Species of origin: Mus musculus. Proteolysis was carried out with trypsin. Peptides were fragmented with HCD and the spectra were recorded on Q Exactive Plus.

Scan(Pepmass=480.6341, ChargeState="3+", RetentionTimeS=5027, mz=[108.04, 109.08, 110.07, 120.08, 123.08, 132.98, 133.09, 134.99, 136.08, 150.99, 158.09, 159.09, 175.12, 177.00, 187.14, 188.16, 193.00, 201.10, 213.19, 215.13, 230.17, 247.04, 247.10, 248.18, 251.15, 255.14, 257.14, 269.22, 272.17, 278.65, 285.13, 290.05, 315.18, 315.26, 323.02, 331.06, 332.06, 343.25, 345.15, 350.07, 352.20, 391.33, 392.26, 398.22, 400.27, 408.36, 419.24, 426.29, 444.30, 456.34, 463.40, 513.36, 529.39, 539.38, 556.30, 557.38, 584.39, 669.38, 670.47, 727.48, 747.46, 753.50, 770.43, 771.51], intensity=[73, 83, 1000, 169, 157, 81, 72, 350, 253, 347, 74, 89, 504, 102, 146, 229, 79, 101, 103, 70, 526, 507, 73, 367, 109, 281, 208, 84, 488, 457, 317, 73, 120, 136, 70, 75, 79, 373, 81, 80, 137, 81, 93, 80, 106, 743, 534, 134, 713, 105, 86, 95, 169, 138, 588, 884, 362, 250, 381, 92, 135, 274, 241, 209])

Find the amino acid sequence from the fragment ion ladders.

Precursor m/z 480.6341, charge 3+, neutral mass 1438.880 Da.

Start at 19.018 (water plus a proton) and follow the y series from the C-terminus:
y1 175.12: +156.10 = R
y2 272.17: +97.05 = P
y3 419.24: +147.07 = F
y4 556.30: +137.06 = H
y5 669.38: +113.08 = L/I
y6 770.43: +101.05 = T
Last y ion to whole peptide (MH+): 669.46 = unidentified residues

With a proton (1.007) as the starting point, the b ladder from the N-terminus reads:
b1 343.25: +342.24 = L/I with the terminal +229.16
b2 444.30: +101.05 = T
b3 557.38: +113.08 = L/I
b4 670.47: +113.09 = L/I
b5 771.51: +101.04 = T

[TMT6plex]-LTLLTLHFPR, calculated mass 1438.886 Da, is the peptide that was matched. The mass differences alone cannot distinguish L from I.

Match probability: 99%
Ion assignments:
y1 175.12
y2 272.17
y3 419.24
y4 556.30
y4++ 278.65
y5 669.38
y6 770.43
b1 343.25
b2 444.30
b3 557.38
b4 670.47
b5 771.51
y1-NH3 158.09
y2-NH3 255.14
b2-H2O 426.29
b3-H2O 539.38
b5-H2O 753.50
a1 315.26
a3 529.39
LH internal 251.15
HF-CO internal 257.14
HF internal 285.13
TLH internal 352.20
LHF internal 398.22
Imm-H 110.07
Imm-F 120.08
tag ion 230.17